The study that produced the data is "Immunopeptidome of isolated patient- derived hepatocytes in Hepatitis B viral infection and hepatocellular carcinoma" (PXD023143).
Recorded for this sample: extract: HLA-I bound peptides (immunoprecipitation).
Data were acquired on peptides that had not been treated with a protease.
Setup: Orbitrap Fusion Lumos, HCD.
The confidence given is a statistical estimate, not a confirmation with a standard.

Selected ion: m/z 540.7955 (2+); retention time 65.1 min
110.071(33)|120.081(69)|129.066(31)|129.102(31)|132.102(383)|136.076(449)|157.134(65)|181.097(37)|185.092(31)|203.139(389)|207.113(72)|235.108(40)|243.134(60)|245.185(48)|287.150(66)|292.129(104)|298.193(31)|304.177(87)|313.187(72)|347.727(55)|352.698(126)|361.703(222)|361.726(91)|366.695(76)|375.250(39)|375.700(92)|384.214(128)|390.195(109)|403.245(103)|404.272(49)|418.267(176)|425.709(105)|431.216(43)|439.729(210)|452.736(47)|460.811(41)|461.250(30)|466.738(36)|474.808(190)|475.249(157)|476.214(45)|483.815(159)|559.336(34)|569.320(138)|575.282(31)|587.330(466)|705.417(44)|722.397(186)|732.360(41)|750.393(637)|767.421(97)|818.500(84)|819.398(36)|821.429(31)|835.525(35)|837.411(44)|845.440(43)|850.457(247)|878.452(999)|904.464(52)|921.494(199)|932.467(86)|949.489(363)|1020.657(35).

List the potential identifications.
FRVPSYQAL
Certainty: 0.99
Also possible: n/a

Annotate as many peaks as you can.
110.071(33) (unknown)|120.081(69) (imm(F))|129.066(31) (unknown)|129.102(31) (unknown)|132.102(383) (y1)|136.076(449) (imm(Y))|157.134(65) (unknown)|181.097(37) (unknown)|185.092(31) (int. PS)|203.139(389) (y2)|207.113(72) (unknown)|235.108(40) (unknown)|243.134(60) (unknown)|245.185(48) (unknown)|287.150(66) (b2-NH3)|292.129(104) (int. YQ)|298.193(31) (unknown)|304.177(87) (b2)|313.187(72) (y3-H2O)|347.727(55) (unknown)|352.698(126) (unknown)|361.703(222) (unknown)|361.726(91) (unknown)|366.695(76) (b6-H2O^2)|375.250(39) (a3)|375.700(92) (b6^2)|384.214(128) (unknown)|390.195(109) (unknown)|403.245(103) (b3)|404.272(49) (unknown)|418.267(176) (unknown)|425.709(105) (unknown)|431.216(43) (b7-NH3^2)|439.729(210) (b7^2)|452.736(47) (unknown)|460.811(41) (unknown)|461.250(30) (unknown)|466.738(36) (b8-NH3^2)|474.808(190) (unknown)|475.249(157) (b8^2)|476.214(45) (int. PSYQ)|483.815(159) (unknown)|559.336(34) (a5)|569.320(138) (b5-H2O)|575.282(31) (unknown)|587.330(466) (b5)|705.417(44) (unknown)|722.397(186) (a6)|732.360(41) (unknown)|750.393(637) (b6)|767.421(97) (unknown)|818.500(84) (unknown)|819.398(36) (unknown)|821.429(31) (unknown)|835.525(35) (unknown)|837.411(44) (unknown)|845.440(43) (unknown)|850.457(247) (a7)|878.452(999) (b7)|904.464(52) (unknown)|921.494(199) (a8)|932.467(86) (b8-NH3)|949.489(363) (b8)|1020.657(35) (unknown).

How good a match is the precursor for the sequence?
Calculation gives m/z 540.7955, hence an error of +0.1 ppm.

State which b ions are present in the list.
b2, b3, b5, b6, b7 and b8.